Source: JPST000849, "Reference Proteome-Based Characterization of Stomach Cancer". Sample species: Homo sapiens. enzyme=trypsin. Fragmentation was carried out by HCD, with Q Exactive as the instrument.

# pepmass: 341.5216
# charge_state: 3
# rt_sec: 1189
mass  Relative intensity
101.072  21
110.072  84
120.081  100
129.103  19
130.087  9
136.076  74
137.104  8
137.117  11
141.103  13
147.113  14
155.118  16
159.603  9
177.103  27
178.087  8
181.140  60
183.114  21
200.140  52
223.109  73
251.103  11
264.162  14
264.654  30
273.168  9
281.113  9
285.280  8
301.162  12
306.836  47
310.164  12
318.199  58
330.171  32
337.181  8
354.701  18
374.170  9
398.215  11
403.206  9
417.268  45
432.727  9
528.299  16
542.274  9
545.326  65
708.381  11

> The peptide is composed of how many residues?
8 residues long.

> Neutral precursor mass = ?
The neutral mass is 1021.543 Da, from (m/z − 1.00728) × 3.

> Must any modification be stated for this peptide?
Yes, the peptide is modified: a heavy SILAC label on R8.

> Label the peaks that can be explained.
101.072  immonium Q
110.072  immonium H
136.076  immonium Y
159.603  y2²⁺
181.140  y1
200.140  a2
223.109  int. SY-CO
251.103  int. SY
264.654  y4-NH3²⁺
273.168  y4²⁺
318.199  y2
354.701  y5²⁺
398.215  y6²⁺
417.268  y3
528.299  y4-NH3
545.326  y4

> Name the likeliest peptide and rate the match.
NLSYQVHR[+6.0201], probability 0.99

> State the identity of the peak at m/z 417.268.
That peak, m/z 417.268, is y3: the last 3 residues (VHR), charge 1+.